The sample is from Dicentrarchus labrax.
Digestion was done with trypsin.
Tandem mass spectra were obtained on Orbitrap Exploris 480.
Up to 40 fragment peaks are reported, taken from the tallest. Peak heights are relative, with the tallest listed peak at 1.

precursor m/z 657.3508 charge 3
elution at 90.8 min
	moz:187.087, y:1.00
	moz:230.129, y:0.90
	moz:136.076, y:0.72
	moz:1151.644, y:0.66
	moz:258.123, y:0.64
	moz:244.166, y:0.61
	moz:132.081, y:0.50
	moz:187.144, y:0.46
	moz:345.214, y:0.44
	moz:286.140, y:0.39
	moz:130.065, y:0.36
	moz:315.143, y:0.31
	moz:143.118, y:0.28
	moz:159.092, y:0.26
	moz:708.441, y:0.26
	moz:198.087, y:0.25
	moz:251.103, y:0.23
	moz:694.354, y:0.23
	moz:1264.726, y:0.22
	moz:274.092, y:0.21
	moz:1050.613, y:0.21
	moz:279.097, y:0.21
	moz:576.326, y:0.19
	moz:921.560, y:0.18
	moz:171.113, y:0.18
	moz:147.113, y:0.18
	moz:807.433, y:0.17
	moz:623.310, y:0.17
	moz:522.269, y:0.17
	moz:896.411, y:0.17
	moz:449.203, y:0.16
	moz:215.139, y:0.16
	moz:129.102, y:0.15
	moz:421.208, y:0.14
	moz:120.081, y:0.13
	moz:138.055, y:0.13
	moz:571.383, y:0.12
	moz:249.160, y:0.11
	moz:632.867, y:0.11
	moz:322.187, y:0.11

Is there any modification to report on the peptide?
No, none to report.

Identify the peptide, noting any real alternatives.
- AWGLDYLTENVHLITPK	very high

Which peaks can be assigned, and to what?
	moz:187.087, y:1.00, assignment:?
	moz:230.129, y:0.90, assignment:a(2)
	moz:136.076, y:0.72, assignment:imm(Y)
	moz:1151.644, y:0.66, assignment:y(10)
	moz:258.123, y:0.64, assignment:b(2)
	moz:244.166, y:0.61, assignment:y(2)
	moz:132.081, y:0.50, assignment:?
	moz:187.144, y:0.46, assignment:int LT-CO
	moz:345.214, y:0.44, assignment:y(3)
	moz:286.140, y:0.39, assignment:int GLD
	moz:130.065, y:0.36, assignment:?
	moz:315.143, y:0.31, assignment:b(3)
	moz:143.118, y:0.28, assignment:int GL-CO
	moz:159.092, y:0.26, assignment:imm(W)
	moz:708.441, y:0.26, assignment:y(6)
	moz:198.087, y:0.25, assignment:?
	moz:251.103, y:0.23, assignment:int DY-CO
	moz:694.354, y:0.23, assignment:?
	moz:1264.726, y:0.22, assignment:y(11)
	moz:274.092, y:0.21, assignment:?
	moz:1050.613, y:0.21, assignment:?
	moz:279.097, y:0.21, assignment:int DY
	moz:576.326, y:0.19, assignment:y(10)++
	moz:921.560, y:0.18, assignment:y(8)
	moz:171.113, y:0.18, assignment:int GL
	moz:147.113, y:0.18, assignment:y(1)
	moz:807.433, y:0.17, assignment:?
	moz:623.310, y:0.17, assignment:?
	moz:522.269, y:0.17, assignment:?
	moz:896.411, y:0.17, assignment:?
	moz:449.203, y:0.16, assignment:int GLDY
	moz:215.139, y:0.16, assignment:int LT
	moz:129.102, y:0.15, assignment:y(1)-H2O
	moz:421.208, y:0.14, assignment:?
	moz:120.081, y:0.13, assignment:?
	moz:138.055, y:0.13, assignment:?
	moz:571.383, y:0.12, assignment:y(5)
	moz:249.160, y:0.11, assignment:?
	moz:632.867, y:0.11, assignment:y(11)++
	moz:322.187, y:0.11, assignment:?